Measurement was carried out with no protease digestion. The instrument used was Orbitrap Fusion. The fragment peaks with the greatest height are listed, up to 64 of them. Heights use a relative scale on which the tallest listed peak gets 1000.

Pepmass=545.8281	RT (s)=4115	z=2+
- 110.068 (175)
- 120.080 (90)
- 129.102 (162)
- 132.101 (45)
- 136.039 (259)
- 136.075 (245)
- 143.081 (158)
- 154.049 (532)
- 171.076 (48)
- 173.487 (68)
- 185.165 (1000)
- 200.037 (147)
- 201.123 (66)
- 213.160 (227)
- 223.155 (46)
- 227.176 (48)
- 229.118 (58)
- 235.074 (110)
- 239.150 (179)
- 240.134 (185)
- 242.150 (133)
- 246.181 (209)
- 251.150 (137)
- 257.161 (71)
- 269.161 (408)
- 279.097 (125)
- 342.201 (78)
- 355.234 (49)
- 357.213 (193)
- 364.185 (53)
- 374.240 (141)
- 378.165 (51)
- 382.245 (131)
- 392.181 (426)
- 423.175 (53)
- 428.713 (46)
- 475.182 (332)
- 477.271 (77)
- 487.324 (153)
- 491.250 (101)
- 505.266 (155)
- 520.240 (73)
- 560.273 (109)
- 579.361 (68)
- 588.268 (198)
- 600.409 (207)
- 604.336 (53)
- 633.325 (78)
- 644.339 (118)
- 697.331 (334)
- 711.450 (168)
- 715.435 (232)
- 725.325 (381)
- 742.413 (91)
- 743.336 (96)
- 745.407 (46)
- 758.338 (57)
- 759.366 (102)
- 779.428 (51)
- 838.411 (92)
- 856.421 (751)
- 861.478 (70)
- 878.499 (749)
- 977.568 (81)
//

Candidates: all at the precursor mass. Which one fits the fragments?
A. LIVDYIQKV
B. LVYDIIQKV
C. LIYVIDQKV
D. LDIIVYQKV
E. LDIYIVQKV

Result: B, LVYDIIQKV.

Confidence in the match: 99%
Fragment ions: 185.165 = a2, 878.499 = y7, 392.181 = internal-YDI, 136.075 = imm(Y), 715.435 = y6, 213.160 = b2, 246.181 = y2, 600.409 = y5, 357.213 = y3-NH3, 505.266 = internal-YDII, 487.324 = y4, 374.240 = y3, 491.250 = b4, 977.568 = y8, 342.201 = internal-DII, 861.478 = y7-NH3, 604.336 = b5, 378.165 = internal-VYD, 355.234 = internal-IIQ